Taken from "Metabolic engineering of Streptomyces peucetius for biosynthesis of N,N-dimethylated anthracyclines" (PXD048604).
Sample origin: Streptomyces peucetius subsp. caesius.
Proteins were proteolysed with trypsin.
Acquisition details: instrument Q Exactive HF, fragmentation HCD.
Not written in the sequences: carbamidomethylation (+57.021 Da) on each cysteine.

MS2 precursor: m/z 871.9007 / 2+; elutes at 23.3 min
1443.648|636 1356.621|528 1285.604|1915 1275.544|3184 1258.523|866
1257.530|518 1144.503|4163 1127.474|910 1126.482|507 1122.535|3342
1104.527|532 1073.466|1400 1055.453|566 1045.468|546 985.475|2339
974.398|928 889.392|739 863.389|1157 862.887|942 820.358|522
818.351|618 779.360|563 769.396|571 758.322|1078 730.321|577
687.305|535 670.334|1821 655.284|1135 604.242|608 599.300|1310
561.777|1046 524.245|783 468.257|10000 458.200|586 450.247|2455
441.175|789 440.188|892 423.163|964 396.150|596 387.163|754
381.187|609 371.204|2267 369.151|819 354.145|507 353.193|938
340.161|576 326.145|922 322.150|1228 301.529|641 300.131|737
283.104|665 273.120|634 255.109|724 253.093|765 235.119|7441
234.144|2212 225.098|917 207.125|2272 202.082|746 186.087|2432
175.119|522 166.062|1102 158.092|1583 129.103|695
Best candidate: NANSAYHDTVAMPHSK
Match probability: 0.99
Modified residues: none
Monoisotopic mass: 1741.7842 Da
Precursor mass error: +1.5 ppm
Cleavages seen: 12 of 15
Order not shown by the fragments: N1-A2, D8-T9, S15-K16
Ions assigned:
1443.648|636[?] 1356.621|528[?] 1285.604|1915[y11] 1275.544|3184[b12] 1258.523|866[b12-NH3]
1257.530|518[b12-H2O] 1144.503|4163[b11] 1127.474|910[b11-NH3] 1126.482|507[b11-H2O] 1122.535|3342[y10]
1104.527|532[y10-H2O] 1073.466|1400[b10] 1055.453|566[b10-H2O] 1045.468|546[a10] 985.475|2339[y9]
974.398|928[b9] 889.392|739[?] 863.389|1157[precursor-NH3²⁺] 862.887|942[precursor-H2O²⁺] 820.358|522[?]
818.351|618[?] 779.360|563[y14²⁺] 769.396|571[y7] 758.322|1078[b7] 730.321|577[?]
687.305|535[?] 670.334|1821[y6] 655.284|1135[?] 604.242|608[b6-NH3] 599.300|1310[y5]
561.777|1046[y10²⁺] 524.245|783[?] 468.257|10000[y4] 458.200|586[b5] 450.247|2455[y4-H2O]
441.175|789[b5-NH3] 440.188|892[b5-H2O] 423.163|964[?] 396.150|596[?] 387.163|754[b4]
381.187|609[?] 371.204|2267[y3] 369.151|819[b4-H2O] 354.145|507[?] 353.193|938[y3-H2O]
340.161|576[?] 326.145|922[?] 322.150|1228[int PHS] 301.529|641[?] 300.131|737[b3]
283.104|665[b3-NH3] 273.120|634[int ANS] 255.109|724[int ANS-H2O] 253.093|765[int HD] 235.119|7441[int PH]
234.144|2212[y2] 225.098|917[int HS] 207.125|2272[int PH-CO] 202.082|746[int NS] 186.087|2432[b2]
175.119|522[?] 166.062|1102[?] 158.092|1583[a2] 129.103|695[y1-H2O]